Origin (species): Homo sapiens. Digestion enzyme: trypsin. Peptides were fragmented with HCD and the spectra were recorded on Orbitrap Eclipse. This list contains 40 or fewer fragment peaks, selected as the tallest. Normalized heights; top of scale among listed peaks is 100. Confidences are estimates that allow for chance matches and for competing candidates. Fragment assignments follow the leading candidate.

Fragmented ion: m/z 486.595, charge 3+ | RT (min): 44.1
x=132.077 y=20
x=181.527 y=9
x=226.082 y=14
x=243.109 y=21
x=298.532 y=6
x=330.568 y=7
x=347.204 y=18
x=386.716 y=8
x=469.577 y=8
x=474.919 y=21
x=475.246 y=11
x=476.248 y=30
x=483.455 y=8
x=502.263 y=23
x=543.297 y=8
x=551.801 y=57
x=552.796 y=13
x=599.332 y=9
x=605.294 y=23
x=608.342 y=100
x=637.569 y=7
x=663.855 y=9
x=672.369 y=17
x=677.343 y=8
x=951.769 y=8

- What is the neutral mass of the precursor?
  The m/z less the proton mass (1.00728), all multiplied by 3, is 1456.763 Da.

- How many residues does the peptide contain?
  Its length is 12 residues.

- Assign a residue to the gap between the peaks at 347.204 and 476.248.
  For a gap of 129.044, the match is glutamate (E), with residue mass 129.043.

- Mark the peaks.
  b2-NH3: 226.082
b2: 243.109
y3: 347.204
y4: 476.248
y8²⁺: 502.263
y9²⁺: 551.801
y10-H2O²⁺: 599.332
y5: 605.294
y10²⁺: 608.342
y11-NH3²⁺: 663.855
y11²⁺: 672.369

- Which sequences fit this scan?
  NQLVRELEEATR (prob. 99%)

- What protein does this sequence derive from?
  Protein KIBRA (WWC1, Q8IX03), residues 403 to 414.